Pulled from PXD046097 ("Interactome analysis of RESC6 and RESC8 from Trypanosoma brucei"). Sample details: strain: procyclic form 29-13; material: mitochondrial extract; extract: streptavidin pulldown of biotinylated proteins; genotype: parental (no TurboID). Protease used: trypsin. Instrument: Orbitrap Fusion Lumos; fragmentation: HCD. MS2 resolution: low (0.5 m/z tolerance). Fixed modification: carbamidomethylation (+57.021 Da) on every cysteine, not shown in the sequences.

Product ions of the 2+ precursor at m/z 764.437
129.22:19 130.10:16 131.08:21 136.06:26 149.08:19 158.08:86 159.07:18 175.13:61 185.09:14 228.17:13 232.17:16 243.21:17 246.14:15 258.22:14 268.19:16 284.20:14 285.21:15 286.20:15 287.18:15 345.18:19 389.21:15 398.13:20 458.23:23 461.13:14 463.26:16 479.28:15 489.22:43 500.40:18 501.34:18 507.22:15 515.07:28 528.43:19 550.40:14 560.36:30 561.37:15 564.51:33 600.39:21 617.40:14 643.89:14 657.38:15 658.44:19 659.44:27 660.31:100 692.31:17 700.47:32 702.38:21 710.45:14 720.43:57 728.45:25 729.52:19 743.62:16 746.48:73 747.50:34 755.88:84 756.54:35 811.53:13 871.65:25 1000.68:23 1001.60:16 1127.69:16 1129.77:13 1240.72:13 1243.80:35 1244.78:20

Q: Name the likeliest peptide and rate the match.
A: KRNEEAAASAVLIR
Posterior probability: 0.99

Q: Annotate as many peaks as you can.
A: {"y1+": 175.13, "b2-NH3+": 268.19, "b2+": 285.21, "y4+": 500.40, "b4+": 528.43, "b11++": 564.51, "b5+": 657.38, "y6+": 658.44, "y13++ or a6+": 700.47, "b6-H2O+": 710.45, "b6+": 728.45, "y7+": 729.52, "p-H2O++": 755.88, "y9+": 871.65, "y10+": 1000.68, "y10+ M+1": 1001.60, "b11+": 1127.69, "y11+": 1129.77, "b12+": 1240.72, "y12+": 1243.80, "y12+ M+1": 1244.78}

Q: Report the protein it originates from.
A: Trichohyalin-plectin-homology domain-containing protein (Tb11.01.2800, Q383H7), residues 299 to 312.